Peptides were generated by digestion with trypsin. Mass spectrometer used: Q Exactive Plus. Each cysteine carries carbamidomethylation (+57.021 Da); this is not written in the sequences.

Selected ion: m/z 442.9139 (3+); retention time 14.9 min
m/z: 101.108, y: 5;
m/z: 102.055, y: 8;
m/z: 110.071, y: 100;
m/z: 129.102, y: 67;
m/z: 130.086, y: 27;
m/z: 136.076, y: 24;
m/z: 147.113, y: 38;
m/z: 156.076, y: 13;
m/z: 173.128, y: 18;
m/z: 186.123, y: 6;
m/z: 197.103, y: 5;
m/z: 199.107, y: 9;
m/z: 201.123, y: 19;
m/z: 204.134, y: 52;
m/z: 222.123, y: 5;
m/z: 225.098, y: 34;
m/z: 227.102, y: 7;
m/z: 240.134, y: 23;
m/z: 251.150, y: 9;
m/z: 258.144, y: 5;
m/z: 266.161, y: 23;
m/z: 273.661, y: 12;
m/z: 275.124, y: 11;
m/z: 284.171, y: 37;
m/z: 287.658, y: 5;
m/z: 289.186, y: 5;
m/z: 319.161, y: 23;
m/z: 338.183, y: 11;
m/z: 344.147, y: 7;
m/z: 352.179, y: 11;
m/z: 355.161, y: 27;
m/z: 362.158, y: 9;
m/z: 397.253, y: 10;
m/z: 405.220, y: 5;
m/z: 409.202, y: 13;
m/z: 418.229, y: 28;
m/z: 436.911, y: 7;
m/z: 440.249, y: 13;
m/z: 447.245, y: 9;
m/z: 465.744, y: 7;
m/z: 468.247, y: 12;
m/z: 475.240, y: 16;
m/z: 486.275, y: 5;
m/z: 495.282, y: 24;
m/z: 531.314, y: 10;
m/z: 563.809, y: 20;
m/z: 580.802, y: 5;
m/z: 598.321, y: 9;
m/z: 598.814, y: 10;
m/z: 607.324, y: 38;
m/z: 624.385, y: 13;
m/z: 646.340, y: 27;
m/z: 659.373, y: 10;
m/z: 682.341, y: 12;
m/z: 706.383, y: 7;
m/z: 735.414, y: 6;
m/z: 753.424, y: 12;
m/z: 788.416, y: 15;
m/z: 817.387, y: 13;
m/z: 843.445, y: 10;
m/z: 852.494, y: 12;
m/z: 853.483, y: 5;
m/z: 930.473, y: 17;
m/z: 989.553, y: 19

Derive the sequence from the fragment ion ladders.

The precursor, m/z 442.9139 with charge state 3+, has neutral mass 1325.720 Da.

y series from the C-terminal end, starting value H2O + H+ (19.018):
y1 147.113: +128.095 = K
y2 284.171: +137.058 = H
y3 397.253: +113.082 = L/I
y5 624.385: +227.132 = a gap consistent with A + R, or L/I + N, or Q + V
y6 753.424: +129.039 = E
y7 852.494: +99.070 = V
y8 989.553: +137.059 = H
Subtract the last y ion from the whole peptide (MH+): 337.17 = residues left unassigned

Here is the b series, read from the N-terminus and starting from a proton (1.007):
b2 201.123: +200.116 = a gap consistent with L/I + S, or T + V
b3 338.183: +137.060 = H
b4 475.240: +137.057 = H
b? 817.387: +342.147 = residues left unassigned
b? 930.473: +113.086 = L/I
Interval from the last b ion to the full peptide (MH+ less H2O): 378.24 = residues left unassigned

Between the cleavages of b 817.387 and y 624.385, by the precursor mass: 114.04 = N

Result: (200.116 Da)HHVENLLHK, incomplete where a mass is shown. L = Leu or Ile.

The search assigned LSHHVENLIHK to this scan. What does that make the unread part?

LS accounts for the 200.116 gap (calc. 200.116).
The whole peptide comes to 1325.720 Da, against 1325.720 measured.

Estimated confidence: confident
Assignments:
101.108 Imm-K
102.055 Imm-E
110.071 Imm-H
129.102 y1-H2O
130.086 y1-NH3
147.113 y1
173.128 a2
197.103 internal-SH-CO
201.123 b2
225.098 internal-SH
251.150 internal-IH
266.161 y2-H2O
275.124 internal-HH
284.171 y2
287.658 b5++
338.183 b3
344.147 internal-SHH-H2O
352.179 b6++
362.158 internal-SHH
397.253 y3
405.220 y10+++
409.202 b7++
436.911 prec-H2O+++
447.245 a4
465.744 b8++
475.240 b4
486.275 y8-H2O++
495.282 y8++
563.809 y9++
598.321 y10-H2O++
598.814 y10-NH3++
607.324 y10++
624.385 y5
735.414 y6-H2O
753.424 y6
817.387 b7
852.494 y7
930.473 b8
989.553 y8